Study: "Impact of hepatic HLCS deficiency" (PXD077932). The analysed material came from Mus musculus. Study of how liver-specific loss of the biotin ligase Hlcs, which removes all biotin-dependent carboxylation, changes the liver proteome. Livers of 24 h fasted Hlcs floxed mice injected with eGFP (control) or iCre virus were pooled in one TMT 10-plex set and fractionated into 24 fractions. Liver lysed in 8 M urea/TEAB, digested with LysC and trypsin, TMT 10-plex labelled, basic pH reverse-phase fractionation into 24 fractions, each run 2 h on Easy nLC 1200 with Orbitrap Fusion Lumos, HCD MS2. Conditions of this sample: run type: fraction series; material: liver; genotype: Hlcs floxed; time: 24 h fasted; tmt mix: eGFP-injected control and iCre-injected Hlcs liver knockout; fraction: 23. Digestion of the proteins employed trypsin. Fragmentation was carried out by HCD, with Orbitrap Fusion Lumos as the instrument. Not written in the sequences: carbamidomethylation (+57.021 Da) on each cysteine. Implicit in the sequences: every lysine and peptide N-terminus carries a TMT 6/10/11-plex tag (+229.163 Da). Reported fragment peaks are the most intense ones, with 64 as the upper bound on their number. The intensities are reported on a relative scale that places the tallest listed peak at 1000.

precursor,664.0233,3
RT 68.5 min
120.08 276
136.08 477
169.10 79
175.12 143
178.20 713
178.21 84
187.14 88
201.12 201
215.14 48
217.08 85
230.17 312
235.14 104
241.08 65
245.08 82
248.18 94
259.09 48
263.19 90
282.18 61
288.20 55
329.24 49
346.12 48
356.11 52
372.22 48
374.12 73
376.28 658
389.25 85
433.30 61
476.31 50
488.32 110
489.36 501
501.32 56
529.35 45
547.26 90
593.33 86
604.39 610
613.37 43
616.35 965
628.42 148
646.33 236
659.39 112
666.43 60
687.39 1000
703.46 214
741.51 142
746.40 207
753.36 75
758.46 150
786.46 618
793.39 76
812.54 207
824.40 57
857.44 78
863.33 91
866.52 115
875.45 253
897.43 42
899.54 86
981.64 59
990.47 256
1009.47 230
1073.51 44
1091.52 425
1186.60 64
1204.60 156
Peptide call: GTLDAVLTDEEEVTLR
Confidence: very strong
Lower-ranked matches: none
Mods: only the fixed ones
Precursor error: +0.6 ppm
Explained intensity: 45%
Backbone bonds with an ion: 12 of 15
Source protein: eEF1A lysine and N-terminal methyltransferase (Mettl13, Q91YR5)
Observed mass: 1989.048 Da
Residues the ladder does not order: G1-L3
Explained peaks: 175.12 -> y1 +R; 288.20 -> y2 +L; 389.25 -> y3 +T; 488.32 -> y4 +V; 746.40 -> y6 +EE; 875.45 -> y7 +E; 990.47 -> y8 +D; 1091.52 -> y9 +T; 1204.60 -> y10 +L; 501.32 -> b3 +GTL; 616.35 -> b4 +D; 687.39 -> b5 +A; 786.46 -> b6 +V; 899.54 -> b7 +L; 372.22 -> y3-NH3; 857.44 -> y7-H2O; 1073.51 -> y9-H2O; 1186.60 -> y10-H2O; 659.39 -> a5; 758.46 -> a6; 346.12 -> int. TDE; 356.11 -> int. DEE-H2O; 374.12 -> int. DEE; 230.17 -> cleaved tag